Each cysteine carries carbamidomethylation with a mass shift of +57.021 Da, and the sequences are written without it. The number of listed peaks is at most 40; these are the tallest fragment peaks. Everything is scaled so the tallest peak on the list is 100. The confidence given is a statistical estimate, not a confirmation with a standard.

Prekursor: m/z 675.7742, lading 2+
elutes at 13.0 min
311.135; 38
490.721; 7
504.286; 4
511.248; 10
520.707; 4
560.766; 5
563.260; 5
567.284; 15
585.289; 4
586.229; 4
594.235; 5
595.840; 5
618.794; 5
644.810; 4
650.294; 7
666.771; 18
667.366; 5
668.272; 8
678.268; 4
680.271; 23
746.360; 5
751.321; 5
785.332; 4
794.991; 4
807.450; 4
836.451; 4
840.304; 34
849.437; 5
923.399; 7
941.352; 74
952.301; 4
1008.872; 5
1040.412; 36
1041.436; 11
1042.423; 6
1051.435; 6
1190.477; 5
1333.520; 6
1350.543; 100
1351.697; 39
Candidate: YFVTCNSCGSR
Match confidence: 0.99
Alternative assignments: none
Mods: only the fixed ones; Elemental formula: C55H83N17O19S2; Precursor mass error: -11.4 ppm; Explained intensity: 64%; Bonds covered: 6 of 10; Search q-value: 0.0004; Source protein: Translation initiation factor IF2/IF5 domain-containing protein (PDIGIT_LOCUS6869, A0A9W4UD54); Protein positions: 266-276; Termini: one end was not made by the enzyme; Order not shown by the fragments: S7-R11
Fragment assignments: 1350.54 = precursor, 941.35 = y8, 311.14 = b2, 1040.41 = y9, 840.30 = y7, 680.27 = y6, 666.77 = precursor-18^2, 511.25 = b4, 594.24 = y10^2, 785.33 = b6, 520.71 = y9^2

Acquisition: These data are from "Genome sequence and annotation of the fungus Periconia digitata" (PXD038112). The biological source of the sample is Periconia digitata. The sample: strain: Y3 (CNCM I-4278); material: mycelium. Peptides were generated by digestion with trypsin. Measured on timsTOF Pro.